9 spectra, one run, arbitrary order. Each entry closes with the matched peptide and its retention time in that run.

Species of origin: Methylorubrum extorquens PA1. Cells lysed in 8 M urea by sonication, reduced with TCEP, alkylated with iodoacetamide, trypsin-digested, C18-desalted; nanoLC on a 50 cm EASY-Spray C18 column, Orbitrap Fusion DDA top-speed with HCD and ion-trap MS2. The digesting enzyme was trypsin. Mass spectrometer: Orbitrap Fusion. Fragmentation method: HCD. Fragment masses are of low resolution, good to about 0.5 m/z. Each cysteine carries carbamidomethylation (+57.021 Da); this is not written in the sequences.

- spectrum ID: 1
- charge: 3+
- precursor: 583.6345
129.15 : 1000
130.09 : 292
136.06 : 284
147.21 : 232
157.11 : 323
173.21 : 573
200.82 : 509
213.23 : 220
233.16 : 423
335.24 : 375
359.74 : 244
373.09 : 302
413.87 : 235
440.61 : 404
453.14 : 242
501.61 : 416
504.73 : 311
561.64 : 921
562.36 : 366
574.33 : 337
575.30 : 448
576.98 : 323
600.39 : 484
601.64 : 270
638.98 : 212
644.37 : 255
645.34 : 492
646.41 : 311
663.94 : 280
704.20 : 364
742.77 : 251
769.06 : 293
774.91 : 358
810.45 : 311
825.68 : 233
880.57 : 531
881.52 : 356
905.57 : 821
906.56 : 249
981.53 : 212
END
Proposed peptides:
  VTGKDVPM[Oxidation]PYAANLEK	firm
Marked peaks: 147.21 y1 | 574.33 y5 | 645.34 y6 | 905.57 y8 | 453.14 y8++ | 575.30 y10++ | 774.91 y14++ | 825.68 y15++ | 600.39 b6 | 129.15 y1-H2O | 413.87 b8-H2O++ | 173.21 a2 | 136.06 immonium Y | 906.56 y8 isotope
RT (min): 38.4

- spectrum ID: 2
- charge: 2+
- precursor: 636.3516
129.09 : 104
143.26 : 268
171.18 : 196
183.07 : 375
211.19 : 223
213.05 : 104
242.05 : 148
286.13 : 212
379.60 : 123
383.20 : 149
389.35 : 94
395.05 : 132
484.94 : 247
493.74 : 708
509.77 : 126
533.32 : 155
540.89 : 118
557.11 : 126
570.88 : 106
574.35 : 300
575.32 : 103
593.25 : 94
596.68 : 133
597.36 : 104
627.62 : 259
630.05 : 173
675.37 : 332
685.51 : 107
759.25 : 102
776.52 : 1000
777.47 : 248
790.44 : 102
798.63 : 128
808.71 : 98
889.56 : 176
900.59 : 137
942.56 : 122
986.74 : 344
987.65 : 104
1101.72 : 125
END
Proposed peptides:
  GLDPITTGQLTR	firm
Marked peaks: 389.35 y3 | 574.35 y5 | 675.37 y6 | 776.52 y7 | 889.56 y8 | 986.74 y9 | 493.74 y9++ | 1101.72 y10 | 171.18 b2 | 286.13 b3 | 383.20 b4 | 597.36 b6 | 484.94 y9-H2O++ | 143.26 a2 | 627.62 prec-H2O++ | 575.32 y5 isotope | 777.47 y7 isotope | 987.65 y9 isotope
RT (min): 53.0

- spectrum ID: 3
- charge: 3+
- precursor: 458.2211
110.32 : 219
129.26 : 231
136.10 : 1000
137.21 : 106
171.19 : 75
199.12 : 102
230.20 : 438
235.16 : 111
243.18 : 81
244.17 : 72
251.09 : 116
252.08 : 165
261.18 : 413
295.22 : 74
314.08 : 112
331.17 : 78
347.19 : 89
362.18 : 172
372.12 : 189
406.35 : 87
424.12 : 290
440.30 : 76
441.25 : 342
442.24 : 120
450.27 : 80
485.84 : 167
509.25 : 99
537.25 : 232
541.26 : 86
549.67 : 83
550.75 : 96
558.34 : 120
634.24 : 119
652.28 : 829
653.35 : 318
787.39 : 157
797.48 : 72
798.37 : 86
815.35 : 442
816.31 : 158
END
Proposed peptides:
  HNDGLDYVPTNK	firm
Marked peaks: 261.18 y2 | 362.18 y3 | 230.20 y4++ | 558.34 y5 | 252.08 b2 | 424.12 b4 | 537.25 b5 | 652.28 b6 | 815.35 b7 | 243.18 y2-H2O | 441.25 y4-H2O | 541.26 y5-NH3 | 235.16 b2-NH3 | 634.24 b6-H2O | 797.48 b7-H2O | 509.25 a5 | 136.10 immonium Y | 653.35 b6 isotope | 816.31 b7 isotope
RT (min): 31.4

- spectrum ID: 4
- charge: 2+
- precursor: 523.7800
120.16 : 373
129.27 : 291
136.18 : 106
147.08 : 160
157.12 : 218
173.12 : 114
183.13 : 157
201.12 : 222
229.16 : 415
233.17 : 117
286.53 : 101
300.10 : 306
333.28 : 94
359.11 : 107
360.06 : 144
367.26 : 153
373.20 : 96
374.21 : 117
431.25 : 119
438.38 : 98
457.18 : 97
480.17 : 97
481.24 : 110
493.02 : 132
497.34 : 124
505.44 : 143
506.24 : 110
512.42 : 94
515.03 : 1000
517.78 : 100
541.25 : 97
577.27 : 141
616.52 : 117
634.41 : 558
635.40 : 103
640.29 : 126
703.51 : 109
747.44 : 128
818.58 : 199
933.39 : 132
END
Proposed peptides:
  LDALGPFADK	firm
Marked peaks: 147.08 y1 | 333.28 y3 | 480.17 y4 | 577.27 y5 | 634.41 y6 | 747.44 y7 | 374.21 y7++ | 818.58 y8 | 933.39 y9 | 229.16 b2 | 300.10 b3 | 201.12 a2 | 515.03 prec-H2O++ | 120.16 immonium F | 635.40 y6 isotope
RT (min): 60.1

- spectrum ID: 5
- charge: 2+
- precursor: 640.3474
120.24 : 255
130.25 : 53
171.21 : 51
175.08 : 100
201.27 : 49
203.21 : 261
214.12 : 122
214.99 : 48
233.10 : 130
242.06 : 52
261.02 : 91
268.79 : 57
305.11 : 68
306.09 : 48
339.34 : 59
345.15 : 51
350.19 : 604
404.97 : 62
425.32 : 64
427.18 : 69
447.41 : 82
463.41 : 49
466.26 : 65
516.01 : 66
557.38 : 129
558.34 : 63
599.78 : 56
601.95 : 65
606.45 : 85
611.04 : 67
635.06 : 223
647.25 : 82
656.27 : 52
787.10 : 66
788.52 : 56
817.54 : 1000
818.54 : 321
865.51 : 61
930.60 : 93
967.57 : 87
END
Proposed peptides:
  MAFLPYPTALR	firm
Marked peaks: 557.38 y5 | 817.54 y7 | 930.60 y8 | 203.21 b2 | 350.19 b3 | 463.41 b4 | 175.08 a2 or y1 | 120.24 immonium F | 558.34 y5 isotope | 818.54 y7 isotope
RT (min): 78.2

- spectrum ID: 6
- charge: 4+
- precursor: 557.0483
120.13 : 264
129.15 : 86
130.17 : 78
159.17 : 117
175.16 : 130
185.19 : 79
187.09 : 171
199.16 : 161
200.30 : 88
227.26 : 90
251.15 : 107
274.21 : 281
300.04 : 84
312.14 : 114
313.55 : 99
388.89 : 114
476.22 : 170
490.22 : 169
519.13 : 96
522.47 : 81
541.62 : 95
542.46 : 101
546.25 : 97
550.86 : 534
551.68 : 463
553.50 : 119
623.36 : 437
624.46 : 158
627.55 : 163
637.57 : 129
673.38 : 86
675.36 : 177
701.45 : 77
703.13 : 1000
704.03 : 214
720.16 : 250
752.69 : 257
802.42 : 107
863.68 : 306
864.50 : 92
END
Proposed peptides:
  ALDILHQRGDGIDVVFSDVR	firm
Marked peaks: 175.16 y1 | 274.21 y2 | 476.22 y4 | 623.36 y5 | 312.14 y5++ | 185.19 b2 | 300.04 b3 | 703.13 b13++ | 752.69 b14++ | 802.42 b15++ | 120.13 immonium F | 624.46 y5 isotope
RT (min): 74.0

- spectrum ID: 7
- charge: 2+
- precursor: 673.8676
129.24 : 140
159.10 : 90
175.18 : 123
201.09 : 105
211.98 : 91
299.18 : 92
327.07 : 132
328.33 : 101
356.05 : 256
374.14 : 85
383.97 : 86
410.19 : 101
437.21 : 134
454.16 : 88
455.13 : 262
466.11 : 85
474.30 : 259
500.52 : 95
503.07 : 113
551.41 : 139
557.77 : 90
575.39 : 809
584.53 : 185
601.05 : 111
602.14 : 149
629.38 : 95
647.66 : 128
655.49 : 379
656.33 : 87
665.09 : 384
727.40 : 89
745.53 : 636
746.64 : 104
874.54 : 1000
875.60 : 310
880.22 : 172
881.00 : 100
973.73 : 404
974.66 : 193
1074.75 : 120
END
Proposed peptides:
  AGSGTVEAVTSLVR	firm
Marked peaks: 175.18 y1 | 474.30 y4 | 575.39 y5 | 745.53 y7 | 874.54 y8 | 973.73 y9 | 1074.75 y10 | 129.24 b2 | 374.14 b5 | 602.14 b7 | 601.05 y12-H2O++ | 356.05 b5-H2O | 455.13 b6-H2O | 655.49 b8-H2O | 665.09 prec-H2O++ | 656.33 b8-H2O isotope | 746.64 y7 isotope | 875.60 y8 isotope | 974.66 y9 isotope
RT (min): 57.5

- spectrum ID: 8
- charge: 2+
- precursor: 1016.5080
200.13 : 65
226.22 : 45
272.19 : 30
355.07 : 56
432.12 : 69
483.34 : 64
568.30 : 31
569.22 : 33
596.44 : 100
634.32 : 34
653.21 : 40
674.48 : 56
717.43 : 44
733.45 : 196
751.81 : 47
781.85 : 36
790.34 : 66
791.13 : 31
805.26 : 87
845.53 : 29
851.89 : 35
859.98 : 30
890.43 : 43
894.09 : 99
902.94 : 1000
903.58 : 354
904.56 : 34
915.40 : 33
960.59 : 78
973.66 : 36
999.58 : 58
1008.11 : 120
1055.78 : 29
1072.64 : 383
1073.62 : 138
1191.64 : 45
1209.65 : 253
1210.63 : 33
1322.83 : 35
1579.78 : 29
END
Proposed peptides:
  NIPQEQIHPAVMIECPR	firm
Marked peaks: 272.19 y2 | 432.12 y3 | 674.48 y5 | 805.26 y6 | 1072.64 y9 | 1209.65 y10 | 1322.83 y11 | 1579.78 y13 | 902.94 y15++ | 960.59 b8 | 1191.64 y10-H2O | 596.44 y10-H2O++ | 845.53 y14-H2O++ | 894.09 y15-H2O++ | 200.13 a2 | 1073.62 y9 isotope
RT (min): 53.4

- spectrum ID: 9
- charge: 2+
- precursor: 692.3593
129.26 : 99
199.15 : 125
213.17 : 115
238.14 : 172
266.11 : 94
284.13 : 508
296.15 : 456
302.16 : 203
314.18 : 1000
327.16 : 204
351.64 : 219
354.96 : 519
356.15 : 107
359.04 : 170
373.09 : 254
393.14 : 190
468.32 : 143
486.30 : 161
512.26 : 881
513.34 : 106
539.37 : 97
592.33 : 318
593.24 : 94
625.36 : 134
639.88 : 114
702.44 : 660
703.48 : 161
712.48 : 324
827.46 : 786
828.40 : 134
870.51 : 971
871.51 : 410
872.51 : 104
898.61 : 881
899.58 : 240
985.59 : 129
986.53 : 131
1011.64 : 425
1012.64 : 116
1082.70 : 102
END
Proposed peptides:
  ETAALADSLPGGGPK	firm
Marked peaks: 512.26 y6 | 625.36 y7 | 712.48 y8 | 827.46 y9 | 898.61 y10 | 1011.64 y11 | 1082.70 y12 | 302.16 b3 | 373.09 b4 | 486.30 b5 | 872.51 b9 | 213.17 b2-H2O | 284.13 b3-H2O | 468.32 b5-H2O | 539.37 b6-H2O | 513.34 y6 isotope | 828.40 y9 isotope | 899.58 y10 isotope | 1012.64 y11 isotope
RT (min): 47.6